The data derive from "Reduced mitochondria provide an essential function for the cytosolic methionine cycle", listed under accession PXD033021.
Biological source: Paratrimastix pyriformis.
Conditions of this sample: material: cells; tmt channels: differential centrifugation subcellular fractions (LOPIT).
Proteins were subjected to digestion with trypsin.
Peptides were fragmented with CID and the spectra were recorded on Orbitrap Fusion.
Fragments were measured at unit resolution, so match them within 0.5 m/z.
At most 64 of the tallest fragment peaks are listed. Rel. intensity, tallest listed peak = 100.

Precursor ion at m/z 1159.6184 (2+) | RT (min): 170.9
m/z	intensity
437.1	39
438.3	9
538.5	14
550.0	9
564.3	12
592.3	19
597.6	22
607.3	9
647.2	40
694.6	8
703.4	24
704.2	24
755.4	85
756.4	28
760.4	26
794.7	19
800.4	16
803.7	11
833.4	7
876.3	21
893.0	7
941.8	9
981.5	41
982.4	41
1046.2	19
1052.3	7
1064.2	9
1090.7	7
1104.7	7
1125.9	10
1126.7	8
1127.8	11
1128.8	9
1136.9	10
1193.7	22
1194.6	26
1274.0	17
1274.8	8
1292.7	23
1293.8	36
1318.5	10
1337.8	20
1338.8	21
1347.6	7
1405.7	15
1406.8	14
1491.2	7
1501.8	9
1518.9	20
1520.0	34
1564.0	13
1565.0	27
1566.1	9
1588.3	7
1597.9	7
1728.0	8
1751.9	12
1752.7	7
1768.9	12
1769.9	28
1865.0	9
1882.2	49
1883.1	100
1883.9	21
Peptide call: (tmt)-QSFYPEPDVLISYLPLAH
Posterior probability: 0.99
Mods: a TMT 6/10/11-plex tag on the N-terminus; Formula: C108[13C]4H165N22[15N]O30; Error: +1.1 ppm; Bonds covered: 9 of 17; Taxon: Paratrimastix pyriformis; Termini: one end was not made by the enzyme
Annotation: [(437.1, "y4"), (800.4, "y7"), (1125.9, "y10"), (1337.8, "y12"), (1564.0, "y14"), (592.3, "b3"), (755.4, "b4"), (981.5, "b6"), (1193.7, "b8"), (1292.7, "b9"), (1405.7, "b10"), (1518.9, "b11"), (1768.9, "b13"), (1882.2, "b14"), (1501.8, "b11-NH3"), (1751.9, "b13-NH3"), (1865.0, "b14-NH3"), (564.3, "a3"), (756.4, "b4+i"), (1126.7, "y10+i"), (1338.8, "y12+i"), (1406.8, "b10+i"), (1752.7, "b13-NH3+i")]